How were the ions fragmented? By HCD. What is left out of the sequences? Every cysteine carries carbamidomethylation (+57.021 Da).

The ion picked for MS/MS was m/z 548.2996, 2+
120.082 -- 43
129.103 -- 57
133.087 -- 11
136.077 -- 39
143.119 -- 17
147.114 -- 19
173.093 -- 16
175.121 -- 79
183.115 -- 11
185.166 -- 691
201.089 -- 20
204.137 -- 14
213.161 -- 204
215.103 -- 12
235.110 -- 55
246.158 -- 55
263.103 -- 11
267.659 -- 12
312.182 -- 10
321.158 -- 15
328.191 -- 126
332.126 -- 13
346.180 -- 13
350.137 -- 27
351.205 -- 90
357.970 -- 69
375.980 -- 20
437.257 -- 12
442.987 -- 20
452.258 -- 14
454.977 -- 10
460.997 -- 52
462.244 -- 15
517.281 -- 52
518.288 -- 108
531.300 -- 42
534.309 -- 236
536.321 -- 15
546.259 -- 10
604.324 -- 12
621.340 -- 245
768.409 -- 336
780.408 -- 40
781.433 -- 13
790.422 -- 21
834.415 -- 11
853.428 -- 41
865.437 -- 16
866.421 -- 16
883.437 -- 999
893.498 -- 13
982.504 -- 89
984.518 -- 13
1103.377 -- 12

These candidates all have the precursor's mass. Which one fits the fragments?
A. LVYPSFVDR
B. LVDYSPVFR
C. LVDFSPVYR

C, peptide LVDFSPVYR. Matched ions (b and y): 4 for A, 6 for B and 10 for C.

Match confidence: 0.99
Peak identities: F immonium 120.082; Y immonium 136.077; y1 175.121; a2 185.166; b2 213.161; VD internal 215.103; FS internal 235.110; DF internal 263.103; y4^2 267.659; y2-NH3 321.158; b3 328.191; DFS-H2O internal 332.126; DFS internal 350.137; y3 437.257; y4-NH3 517.281; y4 534.309; y5 621.340; y6 768.409; y7-H2O 865.437; y7-NH3 866.421; y7 883.437; y8 982.504